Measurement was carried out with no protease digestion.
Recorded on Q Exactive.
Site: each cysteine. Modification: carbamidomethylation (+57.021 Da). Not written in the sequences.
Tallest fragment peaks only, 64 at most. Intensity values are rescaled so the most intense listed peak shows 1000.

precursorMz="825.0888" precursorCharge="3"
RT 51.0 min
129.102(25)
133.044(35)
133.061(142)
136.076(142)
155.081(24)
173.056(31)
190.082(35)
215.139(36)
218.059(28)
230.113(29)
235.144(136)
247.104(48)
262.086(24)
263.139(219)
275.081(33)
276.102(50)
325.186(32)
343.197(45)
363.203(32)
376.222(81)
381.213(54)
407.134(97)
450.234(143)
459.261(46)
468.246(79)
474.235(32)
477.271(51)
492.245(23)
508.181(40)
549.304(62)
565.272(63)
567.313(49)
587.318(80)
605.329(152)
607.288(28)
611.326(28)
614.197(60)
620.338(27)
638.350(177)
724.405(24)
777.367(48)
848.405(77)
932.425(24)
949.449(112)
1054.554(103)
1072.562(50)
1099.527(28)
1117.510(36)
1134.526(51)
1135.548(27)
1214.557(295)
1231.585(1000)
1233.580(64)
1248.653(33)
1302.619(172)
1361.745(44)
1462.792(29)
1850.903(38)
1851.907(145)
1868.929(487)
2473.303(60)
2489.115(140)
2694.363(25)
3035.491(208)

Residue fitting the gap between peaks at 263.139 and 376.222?
Peak-to-peak difference 113.083; matches leucine or isoleucine (L/I), residue mass 113.084.

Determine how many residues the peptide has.
24 residues in total.

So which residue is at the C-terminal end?
Asparagine, i.e. N.

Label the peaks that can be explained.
{"133.044": "C(cam) immonium", "133.061": "y1", "136.076": "Y immonium", "155.081": "PG internal", "173.056": "y2-NH3", "190.082": "y2", "215.139": "LT internal", "218.059": "CG internal", "230.113": "TQ internal", "235.144": "a2", "247.104": "y3", "262.086": "TC internal", "263.139": "b2", "275.081": "CGG internal", "325.186": "VAPG internal", "343.197": "LTQ internal", "376.222": "b3", "381.213": "PPSV internal", "407.134": "y4", "459.261": "b4-H2O", "468.246": "PPSVS internal", "477.271": "b4", "508.181": "y5", "567.313": "PPSVSV internal", "587.318": "b5-H2O", "605.329": "b5", "607.288": "y12-H2O^2", "611.326": "PGQTAR internal", "777.367": "y7", "848.405": "y8", "932.425": "y9-NH3", "949.449": "y9", "1054.554": "b10-H2O", "1072.562": "b10", "1117.510": "y11-NH3", "1134.526": "y11", "1214.557": "y12-NH3", "1231.585": "y12", "1302.619": "y13", "1850.903": "y19-H2O", "1851.907": "y19-NH3", "1868.929": "y19"}

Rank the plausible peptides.
YVLTQPPSVSVAPGQTARITCGGN - 99%

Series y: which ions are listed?
y1, y2, y3, y4, y5, y7, y8, y9, y11, y12, y13 and y19.